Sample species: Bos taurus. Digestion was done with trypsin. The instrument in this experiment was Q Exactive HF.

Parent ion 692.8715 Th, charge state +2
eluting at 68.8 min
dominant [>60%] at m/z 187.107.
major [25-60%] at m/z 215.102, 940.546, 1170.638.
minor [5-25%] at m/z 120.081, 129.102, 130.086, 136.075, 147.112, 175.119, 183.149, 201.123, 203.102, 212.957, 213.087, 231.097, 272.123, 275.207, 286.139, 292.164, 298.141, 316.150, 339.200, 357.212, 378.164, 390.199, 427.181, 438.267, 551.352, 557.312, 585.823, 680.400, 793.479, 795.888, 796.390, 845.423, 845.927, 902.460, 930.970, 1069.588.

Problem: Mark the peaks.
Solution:
147.112  y1
275.207  y2
438.267  y3
551.352  y4
680.400  y5
793.479  y6
940.546  y7
1069.588  y8
1170.638  y9
585.823  y9++
215.102  b2
316.150  b3
129.102  y1-H2O
130.086  y1-NH3
298.141  b3-H2O
427.181  b4-H2O
187.107  a2
201.123  VT internal
203.102  TE-CO internal
213.087  TE-H2O internal
231.097  TE internal
292.164  YK internal
378.164  TEF internal
390.199  EFL internal
120.081  F immonium
136.075  Y immonium

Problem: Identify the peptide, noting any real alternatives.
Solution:
1. DVTEFLEIYKK, 99%

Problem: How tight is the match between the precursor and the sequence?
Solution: The calculated m/z is 692.8716, so the error is -0.1 ppm.

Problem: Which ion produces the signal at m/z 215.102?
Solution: m/z: 215.102 | Ion: b2 | Description: the first 2 residues (DV), charge 1+

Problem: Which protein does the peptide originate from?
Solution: Fructose-1,6-bisphosphatase 1 (FBP1, Q3SZB7), residues 324 to 334; number of other genes with the same peptide: 1.

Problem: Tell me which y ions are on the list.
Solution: y1, y2, y3, y4, y5, y6, y7, y8 and y9.